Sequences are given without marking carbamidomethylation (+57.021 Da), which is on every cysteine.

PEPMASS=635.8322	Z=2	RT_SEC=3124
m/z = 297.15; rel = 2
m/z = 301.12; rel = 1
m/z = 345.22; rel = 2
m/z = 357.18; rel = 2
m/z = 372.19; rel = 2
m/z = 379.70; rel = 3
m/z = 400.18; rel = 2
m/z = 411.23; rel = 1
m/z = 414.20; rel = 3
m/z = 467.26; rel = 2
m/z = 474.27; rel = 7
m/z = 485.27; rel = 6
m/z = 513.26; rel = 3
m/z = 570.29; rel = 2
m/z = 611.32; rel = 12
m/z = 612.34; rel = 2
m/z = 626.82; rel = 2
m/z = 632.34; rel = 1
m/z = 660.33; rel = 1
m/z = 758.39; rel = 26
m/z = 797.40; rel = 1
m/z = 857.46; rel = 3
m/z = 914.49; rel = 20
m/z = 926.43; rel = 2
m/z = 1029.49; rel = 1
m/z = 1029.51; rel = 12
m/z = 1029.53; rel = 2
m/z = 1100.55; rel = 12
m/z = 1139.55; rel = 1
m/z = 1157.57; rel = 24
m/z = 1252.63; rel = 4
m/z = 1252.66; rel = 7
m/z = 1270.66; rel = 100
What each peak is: 345.22 y3+ +VAR, 474.27 y4+ +E, 611.32 y5+ +H, 758.39 y6+ +F, 379.70 y6++, 857.46 y7+ +V, 914.49 y8+ +G, 1029.51 y9+ +D, 1100.55 y10+ +A, 1157.57 y11+ +G, 357.18 b4+, 414.20 b5+ +G, 513.26 b6+ +V, 660.33 b7+ +F, 797.40 b8+ +H, 926.43 b9+ +E, 1139.55 y11-H2O+, 570.29 y11-H2O++, 485.27 a6+, 632.34 a7+, 626.82 precursor-H2O++, 1270.66 precursor+
Rank 1: LGADGVFHEVAR
Assignment confidence: firm, 99%
Other possibilities: n/a
Monoisotopic mass: 1269.6466 Da; Error: +2.6 ppm; Explained intensity: 90%; Backbone bonds with an ion: 9 of 11; Order taken from the database: V10-R12

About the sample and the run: Digestion of the proteins employed trypsin. The mass spectrometer used for acquisition was timsTOF HT.